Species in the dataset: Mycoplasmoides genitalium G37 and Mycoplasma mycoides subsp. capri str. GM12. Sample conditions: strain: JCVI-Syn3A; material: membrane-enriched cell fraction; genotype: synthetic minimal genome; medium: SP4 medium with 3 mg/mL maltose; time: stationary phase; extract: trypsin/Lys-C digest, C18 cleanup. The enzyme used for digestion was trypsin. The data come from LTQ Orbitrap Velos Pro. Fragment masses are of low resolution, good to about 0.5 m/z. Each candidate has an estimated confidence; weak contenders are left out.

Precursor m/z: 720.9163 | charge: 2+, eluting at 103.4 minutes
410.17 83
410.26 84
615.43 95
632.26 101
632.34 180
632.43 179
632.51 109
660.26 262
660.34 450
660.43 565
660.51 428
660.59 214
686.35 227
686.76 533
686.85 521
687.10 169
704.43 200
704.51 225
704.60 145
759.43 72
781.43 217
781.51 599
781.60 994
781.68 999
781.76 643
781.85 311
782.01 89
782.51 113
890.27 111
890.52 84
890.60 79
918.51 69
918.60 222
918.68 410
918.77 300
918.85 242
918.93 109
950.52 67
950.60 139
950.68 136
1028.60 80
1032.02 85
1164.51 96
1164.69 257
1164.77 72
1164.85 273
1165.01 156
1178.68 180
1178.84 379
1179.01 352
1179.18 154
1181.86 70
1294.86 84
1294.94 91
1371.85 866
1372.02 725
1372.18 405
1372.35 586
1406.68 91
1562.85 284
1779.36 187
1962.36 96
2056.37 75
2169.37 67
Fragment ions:
410.26 → b3
632.34 → a5
660.43 → b5
781.68 → y7
918.68 → y8
950.52 → b8-NH3
1032.02 → y9
1164.77 → b10-NH3
1178.84 → y10
1181.86 → b10
1294.94 → b11
Interpretation: FDFLHPPITLLK (prob. 0.90)
Mods: none
Calculated mass: 1439.8177 Da
Intensity explained: 18%
Bond coverage: 6 of 11
From protein: Glycerophosphoryl diester phosphodiesterase family protein (TS59_0167, A0AAE2EI40)
Protein positions: 172-183
Neutral mass: 1439.818 Da
Stretches of unproven order: F1-D2, P6-L10